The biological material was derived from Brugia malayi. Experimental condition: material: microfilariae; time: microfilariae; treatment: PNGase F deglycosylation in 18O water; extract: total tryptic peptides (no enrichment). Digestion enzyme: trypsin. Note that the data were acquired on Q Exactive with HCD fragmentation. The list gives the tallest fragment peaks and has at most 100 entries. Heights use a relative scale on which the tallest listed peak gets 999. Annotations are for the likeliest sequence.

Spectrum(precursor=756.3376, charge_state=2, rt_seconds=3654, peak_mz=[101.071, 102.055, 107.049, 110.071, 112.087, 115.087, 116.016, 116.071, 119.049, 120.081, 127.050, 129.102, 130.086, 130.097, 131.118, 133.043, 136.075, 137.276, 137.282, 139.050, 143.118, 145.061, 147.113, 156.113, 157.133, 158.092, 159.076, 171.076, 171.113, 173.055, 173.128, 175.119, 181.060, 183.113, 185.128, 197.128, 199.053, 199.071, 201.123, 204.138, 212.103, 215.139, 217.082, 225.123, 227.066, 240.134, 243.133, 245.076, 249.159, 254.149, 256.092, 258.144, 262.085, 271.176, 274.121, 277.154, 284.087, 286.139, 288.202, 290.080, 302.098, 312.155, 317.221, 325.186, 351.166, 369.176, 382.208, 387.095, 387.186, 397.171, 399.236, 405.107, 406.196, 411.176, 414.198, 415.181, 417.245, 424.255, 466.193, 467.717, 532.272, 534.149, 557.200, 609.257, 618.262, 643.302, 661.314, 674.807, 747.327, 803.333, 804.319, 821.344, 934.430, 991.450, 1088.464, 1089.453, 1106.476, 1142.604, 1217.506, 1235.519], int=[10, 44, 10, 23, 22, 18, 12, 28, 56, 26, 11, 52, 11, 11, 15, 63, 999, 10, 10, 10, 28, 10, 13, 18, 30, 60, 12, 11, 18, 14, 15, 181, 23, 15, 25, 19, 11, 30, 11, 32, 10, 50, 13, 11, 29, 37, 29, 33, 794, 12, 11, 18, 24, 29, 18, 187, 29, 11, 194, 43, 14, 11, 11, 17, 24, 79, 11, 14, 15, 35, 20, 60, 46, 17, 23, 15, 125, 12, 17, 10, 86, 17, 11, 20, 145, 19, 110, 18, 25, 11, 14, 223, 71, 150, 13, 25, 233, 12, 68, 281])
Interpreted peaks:
  175.12 y1 +R
  288.20 y2 +L
  417.25 y3 +E
  532.27 y4 +D
  661.31 y5 +E
  821.34 y6 +C(cam)
  411.18 y6^2
  934.43 y7 +L
  467.72 y7^2
  991.45 y8 +G
  1106.48 y9 +N(deam)
  1235.52 y10 +E
  618.26 y10^2
  674.81 y11^2 +I
  277.15 b2 +YI
  406.20 b3 +E
  158.09 y1-NH3
  271.18 y2-NH3
  399.24 y3-H2O
  643.30 y5-H2O
  803.33 y6-H2O
  804.32 y6-NH3
  1088.46 y9-H2O
  1089.45 y9-NH3
  1217.51 y10-H2O
  609.26 y10-H2O^2
  249.16 a2
  747.33 precursor-H2O^2
  143.12 int(GL-CO)
  145.06 int(N(deam)G-CO)
  171.11 int(GL)
  173.06 int(N(deam)G)
  215.14 int(IE-CO)
  217.08 int(EN(deam)-CO)
  225.12 int(IE-H2O)
  227.07 int(EN(deam)-H2O)
  243.13 int(IE)
  245.08 int(EN(deam))
  262.09 int(C(cam)E-CO)
  274.12 int(LC(cam))
  284.09 int(EN(deam)G-H2O)
  286.14 int(N(deam)GL)
  290.08 int(C(cam)E)
  302.10 int(EN(deam)G)
  387.10 int(C(cam)ED-H2O)
  405.11 int(C(cam)ED)
  415.18 int(IEN(deam)G)
  534.15 int(C(cam)EDE)
  102.06 imm E
  112.09 imm R-NH3
  133.04 imm C(cam)
  136.08 imm Y
ID: YIEN(deam)GLC(cam)EDELR
Est. probability: 0.99
Modified residues: deamidation on N4 and carbamidomethylation on C7
Precursor error: -0.2 ppm
Explained intensity: 83%
Bonds covered: 11 of 11
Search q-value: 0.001
Protein match: Tetraspanin (Bma-tsp-9, A3FM24)
Taxon: Brugia malayi
Residues whose order the peaks leave open: none